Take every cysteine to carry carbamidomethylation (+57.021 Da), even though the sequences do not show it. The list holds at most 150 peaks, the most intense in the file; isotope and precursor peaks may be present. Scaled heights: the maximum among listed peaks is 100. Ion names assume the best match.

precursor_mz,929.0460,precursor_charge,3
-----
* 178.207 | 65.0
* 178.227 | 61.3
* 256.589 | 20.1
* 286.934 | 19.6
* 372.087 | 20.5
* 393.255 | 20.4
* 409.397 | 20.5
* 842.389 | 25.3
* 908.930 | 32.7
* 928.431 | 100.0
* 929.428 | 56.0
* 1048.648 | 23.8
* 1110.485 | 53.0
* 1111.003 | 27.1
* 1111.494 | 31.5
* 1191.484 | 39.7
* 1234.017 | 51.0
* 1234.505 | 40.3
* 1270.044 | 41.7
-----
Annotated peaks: 1110.49 y(17)++, 1234.02 y(19)++, 842.39 y(6)
Peptide: CSASCCEDSQASMK[GG]QVHQCIER 60%

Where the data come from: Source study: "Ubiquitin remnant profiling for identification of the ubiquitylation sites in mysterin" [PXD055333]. The sample was obtained from Homo sapiens. Recorded for this sample: strain: HEK293T; material: cells; genotype: mysterin ATPase mutant (K2426A/K2775A) overexpression; extract: K-ε-GG ubiquitin remnant peptide enrichment. Enzymatic digestion was performed using trypsin. Run on Orbitrap Fusion Lumos, fragmented with HCD.